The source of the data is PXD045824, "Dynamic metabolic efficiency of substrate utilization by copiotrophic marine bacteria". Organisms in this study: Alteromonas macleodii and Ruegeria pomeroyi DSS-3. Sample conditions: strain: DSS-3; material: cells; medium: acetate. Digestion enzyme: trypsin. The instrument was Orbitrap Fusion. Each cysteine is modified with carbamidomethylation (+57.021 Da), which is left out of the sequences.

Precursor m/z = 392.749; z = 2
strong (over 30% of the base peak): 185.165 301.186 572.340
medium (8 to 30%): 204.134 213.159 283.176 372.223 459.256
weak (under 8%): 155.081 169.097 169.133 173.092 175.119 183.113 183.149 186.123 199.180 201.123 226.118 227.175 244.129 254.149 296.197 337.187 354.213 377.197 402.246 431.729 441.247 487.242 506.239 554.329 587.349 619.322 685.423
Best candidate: VLISAPGK (uncertain, 50%); else VLLSAPGK (uncertain, 50%)
The I/L forms fit the peaks equally well.
Neutral mass: 783.483 Da
Fragment matches for the leading candidate:
internal-PG	155.08
internal-AP	169.10
internal-IS-H2O	183.11
a2	185.17
y2-H2O	186.12
internal-LI-CO	199.18
internal-IS	201.12
y2	204.13
b2	213.16
internal-APG	226.12
internal-LI	227.18
y3-H2O	283.18
y3	301.19
y4-H2O	354.21
y4	372.22
y5-H2O	441.25
y5	459.26
y6-H2O	554.33
y6	572.34
y7	685.42